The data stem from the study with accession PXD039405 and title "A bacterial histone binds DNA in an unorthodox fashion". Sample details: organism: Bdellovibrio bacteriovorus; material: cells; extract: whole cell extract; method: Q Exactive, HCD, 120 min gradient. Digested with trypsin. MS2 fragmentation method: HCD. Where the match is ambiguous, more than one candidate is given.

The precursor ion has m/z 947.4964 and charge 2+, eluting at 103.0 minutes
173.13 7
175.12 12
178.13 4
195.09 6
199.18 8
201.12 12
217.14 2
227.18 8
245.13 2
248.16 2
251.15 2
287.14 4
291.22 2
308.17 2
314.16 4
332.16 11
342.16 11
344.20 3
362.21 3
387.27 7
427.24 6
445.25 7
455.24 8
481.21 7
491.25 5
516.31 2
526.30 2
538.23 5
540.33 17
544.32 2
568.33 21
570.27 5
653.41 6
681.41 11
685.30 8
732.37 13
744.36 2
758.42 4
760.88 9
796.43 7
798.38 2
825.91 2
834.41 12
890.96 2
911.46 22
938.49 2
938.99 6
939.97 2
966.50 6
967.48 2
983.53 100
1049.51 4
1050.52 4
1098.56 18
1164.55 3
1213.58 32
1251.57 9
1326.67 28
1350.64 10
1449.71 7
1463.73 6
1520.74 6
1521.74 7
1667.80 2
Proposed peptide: ILFGHLDDPQNQELVR [0.99]
Elemental formula: C84H132N24O26
Calculated mass: 1892.9745 Da
Bonds covered: 12 of 15
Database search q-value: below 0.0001
Measured neutral mass: 1892.978 Da
Residues the ladder does not order: P9-Q10, N11-Q12, L14-V15
Annotation: {"y1": 175.12, "internal GH": 195.09, "a2": 199.18, "b2": 227.18, "internal HL": 251.15, "internal GHL": 308.17, "internal FGH": 342.16, "y3": 387.27, "internal LFGH": 455.24, "internal HLDD": 481.21, "y4": 516.31, "a5": 540.33, "b5": 568.33, "a6": 653.41, "b6": 681.41, "y12 2+": 732.37, "y6": 758.42, "y13 2+": 760.88, "b7": 796.43, "y14-NH3 2+": 825.91, "y14 2+": 834.41, "y15 2+": 890.96, "b8": 911.46, "precursor-H2O 2+": 938.49, "precursor-NH3 2+": 938.99, "y8-NH3": 966.50, "y8": 983.53, "y9": 1098.56, "y10": 1213.58, "y11": 1326.67, "y12": 1463.73, "y13": 1520.74, "y13 iso1": 1521.74, "y14": 1667.80}
Further peaks fit a co-eluting peptide: TVMIVVSDSQETIENTK (2+), giving b2 201.12, y2 248.16, b3 332.16, y3 362.21, b4 445.25, y4 491.25, b5 544.32, y9 1049.51, y11 1251.57, y12 1350.64, y13 1449.71